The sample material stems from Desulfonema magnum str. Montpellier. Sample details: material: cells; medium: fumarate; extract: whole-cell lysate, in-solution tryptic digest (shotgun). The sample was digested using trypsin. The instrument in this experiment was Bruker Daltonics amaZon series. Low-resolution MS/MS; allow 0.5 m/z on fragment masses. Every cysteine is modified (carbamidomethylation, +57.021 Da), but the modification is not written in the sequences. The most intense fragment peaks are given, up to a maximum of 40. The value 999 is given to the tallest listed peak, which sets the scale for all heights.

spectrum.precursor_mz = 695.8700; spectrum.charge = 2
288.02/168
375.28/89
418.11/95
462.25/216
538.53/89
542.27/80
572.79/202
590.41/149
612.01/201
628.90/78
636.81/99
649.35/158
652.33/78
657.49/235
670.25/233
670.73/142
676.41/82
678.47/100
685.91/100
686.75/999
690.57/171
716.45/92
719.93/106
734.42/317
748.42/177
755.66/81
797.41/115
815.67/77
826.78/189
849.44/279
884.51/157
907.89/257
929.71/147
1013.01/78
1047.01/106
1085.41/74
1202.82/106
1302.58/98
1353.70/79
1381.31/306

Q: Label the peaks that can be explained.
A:
ion	m/z
y2 +LR	288.02
y3 +S	375.28
y4 +S	462.25
y5 +Q	590.41
y7 +GS	734.42
y8 +D	849.44
b5	542.27
b6 +D	657.49
b9 +GSQ	929.71
y7-H2O	716.45
b11-H2O	1085.41
p-H2O++	686.75

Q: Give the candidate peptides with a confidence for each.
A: IMIAIDGSQSSLR (0.99)

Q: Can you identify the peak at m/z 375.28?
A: The ion y3 gives the peak at m/z 375.28; it corresponds to the last 3 residues (SLR), charge 1+.

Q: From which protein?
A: Universal stress protein A family protein (dnm_011440, A0A975GKZ9), residues 165 to 177.